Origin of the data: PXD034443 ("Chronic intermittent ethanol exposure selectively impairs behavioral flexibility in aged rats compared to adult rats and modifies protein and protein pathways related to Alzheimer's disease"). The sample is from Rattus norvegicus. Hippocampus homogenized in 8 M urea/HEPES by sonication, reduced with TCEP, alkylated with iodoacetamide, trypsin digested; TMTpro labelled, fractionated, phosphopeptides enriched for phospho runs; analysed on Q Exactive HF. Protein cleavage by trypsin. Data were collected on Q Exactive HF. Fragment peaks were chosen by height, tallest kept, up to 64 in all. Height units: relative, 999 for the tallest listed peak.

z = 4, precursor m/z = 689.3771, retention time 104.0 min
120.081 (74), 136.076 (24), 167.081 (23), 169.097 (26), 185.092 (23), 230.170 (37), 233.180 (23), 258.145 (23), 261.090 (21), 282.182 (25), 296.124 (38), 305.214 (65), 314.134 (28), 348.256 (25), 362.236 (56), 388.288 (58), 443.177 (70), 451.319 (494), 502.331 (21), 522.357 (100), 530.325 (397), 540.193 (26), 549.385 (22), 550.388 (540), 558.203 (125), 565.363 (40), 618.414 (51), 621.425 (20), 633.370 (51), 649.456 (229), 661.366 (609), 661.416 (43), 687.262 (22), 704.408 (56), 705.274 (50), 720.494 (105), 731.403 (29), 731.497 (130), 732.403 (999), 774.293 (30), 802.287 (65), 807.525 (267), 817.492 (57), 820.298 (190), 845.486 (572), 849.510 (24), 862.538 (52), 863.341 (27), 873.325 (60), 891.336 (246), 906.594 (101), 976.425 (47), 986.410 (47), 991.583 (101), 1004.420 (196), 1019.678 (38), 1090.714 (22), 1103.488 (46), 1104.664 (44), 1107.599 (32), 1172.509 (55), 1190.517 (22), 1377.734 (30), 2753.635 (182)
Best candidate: [+304.2071]-GPAMALPSEEDFDALVSAVVK[+304.2071] (confidence 99%)
Modifications: a TMTpro tag on the N-terminus and a TMTpro tag on K21
Formula: C111[13C]14H202N24[15N]4O38S
Monoisotopic mass: 2753.4807 Da
Precursor mass error: -0.5 ppm
Share of listed intensity explained: 71%
Cleavages seen: 13 of 20
Neutral mass: 2753.479 Da
Residues the ladder does not order: P2-A3, P7-D13
Fragment matches:
* 451.319 = y1 +K[+304.2071]
* 550.388 = y2 +V
* 649.456 = y3 +V
* 720.494 = y4 +A
* 807.525 = y5 +S
* 906.594 = y6 +V
* 1019.678 = y7 +L
* 1090.714 = y8 +A
* 362.236 = b1 +[+304.2071]-G
* 530.325 = b3 +PA
* 661.366 = b4 +M
* 732.403 = b5 +A
* 845.486 = b6 +L
* 502.331 = a3
* 633.370 = a4
* 704.408 = a5
* 817.492 = a6
* 167.081 = internal PS-H2O
* 169.097 = internal PA
* 185.092 = internal PS
* 258.145 = internal VSA
* 282.182 = internal ALP
* 296.124 = internal PSE-H2O
* 314.134 = internal PSE
* 443.177 = internal PSEE
* 558.203 = internal PSEED
* 705.274 = internal PSEEDF
* 120.081 = imm(F)
* 305.214 = cleaved tag